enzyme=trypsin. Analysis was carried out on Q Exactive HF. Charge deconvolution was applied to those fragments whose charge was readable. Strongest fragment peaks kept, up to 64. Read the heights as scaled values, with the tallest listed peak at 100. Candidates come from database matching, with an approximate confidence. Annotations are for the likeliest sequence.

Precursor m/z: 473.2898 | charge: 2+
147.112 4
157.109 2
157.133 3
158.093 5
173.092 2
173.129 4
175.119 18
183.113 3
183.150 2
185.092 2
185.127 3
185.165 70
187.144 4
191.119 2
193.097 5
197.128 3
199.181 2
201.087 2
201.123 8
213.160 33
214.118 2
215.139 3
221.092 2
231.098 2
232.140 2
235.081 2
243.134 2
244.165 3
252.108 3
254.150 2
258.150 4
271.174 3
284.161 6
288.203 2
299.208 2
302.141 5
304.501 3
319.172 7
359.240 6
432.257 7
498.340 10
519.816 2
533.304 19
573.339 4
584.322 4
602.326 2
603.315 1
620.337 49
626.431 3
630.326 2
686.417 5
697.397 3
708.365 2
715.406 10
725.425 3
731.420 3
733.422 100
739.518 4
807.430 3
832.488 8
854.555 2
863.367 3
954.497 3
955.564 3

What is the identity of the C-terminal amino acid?
Arginine, R.

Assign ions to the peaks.
175.119: y1, 232.140: y2, 319.172: y3, 432.257: y4, 533.304: y5, 620.337: y6, 733.422: y7, 832.488: y8, 213.160: b2, 157.109: y1-H2O, 158.093: y1-NH3, 258.150: y5-H2O++, 602.326: y6-H2O, 603.315: y6-NH3, 715.406: y7-H2O, 185.165: a2, 173.129: int LS-CO, 183.113: int LS-H2O, 187.144: int TL-CO, 197.128: int TL-H2O, 201.123: int LS, 215.139: int TL

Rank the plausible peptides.
* LVLSTLSGR (0.99)

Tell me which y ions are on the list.
y1, y2, y3, y4, y5, y6, y7 and y8.

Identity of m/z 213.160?
m/z: 213.160 | Ion: b2 | Description: the first 2 residues (LV), charge 1+